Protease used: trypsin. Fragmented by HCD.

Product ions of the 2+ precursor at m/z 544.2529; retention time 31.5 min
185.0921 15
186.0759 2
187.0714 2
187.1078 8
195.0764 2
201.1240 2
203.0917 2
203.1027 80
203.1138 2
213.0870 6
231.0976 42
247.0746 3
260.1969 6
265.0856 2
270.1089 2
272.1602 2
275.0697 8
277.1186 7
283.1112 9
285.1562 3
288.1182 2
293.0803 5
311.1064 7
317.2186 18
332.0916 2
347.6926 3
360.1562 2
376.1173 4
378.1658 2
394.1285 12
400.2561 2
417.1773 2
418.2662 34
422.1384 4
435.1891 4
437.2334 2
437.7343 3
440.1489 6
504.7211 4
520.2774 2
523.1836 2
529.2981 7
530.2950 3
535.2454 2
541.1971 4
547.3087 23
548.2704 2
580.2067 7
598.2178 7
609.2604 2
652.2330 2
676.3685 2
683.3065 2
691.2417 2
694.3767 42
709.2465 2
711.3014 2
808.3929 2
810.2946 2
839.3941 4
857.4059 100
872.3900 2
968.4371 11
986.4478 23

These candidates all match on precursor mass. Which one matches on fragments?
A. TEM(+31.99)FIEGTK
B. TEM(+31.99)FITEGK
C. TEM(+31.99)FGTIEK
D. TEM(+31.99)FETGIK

The answer is D. In terms of matched b and y ions, the counts are 8 for A, 8 for B, 9 for C and 11 for D.

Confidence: 90%
Fragment matches: 201.12 [y4-NH3²⁺], 203.10 [a2], 213.09 [b2-H2O], 231.10 [b2], 260.20 [y2], 265.09 [int EM(+31.99)-CO], 270.11 [int ETG-H2O], 272.16 [int TGI], 275.07 [int EM(+31.99)-H2O], 277.12 [int FE], 283.11 [int M(+31.99)F-CO], 288.12 [int ETG], 293.08 [int EM(+31.99)], 311.11 [int M(+31.99)F], 317.22 [y3], 347.69 [y6²⁺], 360.16 [int FET-H2O], 376.12 [b3-H2O], 378.17 [int FET], 394.13 [b3], 400.26 [y4-H2O], 418.27 [y4], 422.14 [int EM(+31.99)F-H2O], 435.19 [int FETG], 440.15 [int EM(+31.99)F], 523.18 [b4-H2O], 529.30 [y5-H2O], 535.25 [p-H2O²⁺], 541.20 [b4], 547.31 [y5], 652.23 [b5-H2O], 676.37 [y6-H2O], 694.38 [y6], 810.29 [b7-H2O], 839.39 [y7-H2O], 857.41 [y7], 968.44 [y8-H2O], 986.45 [y8]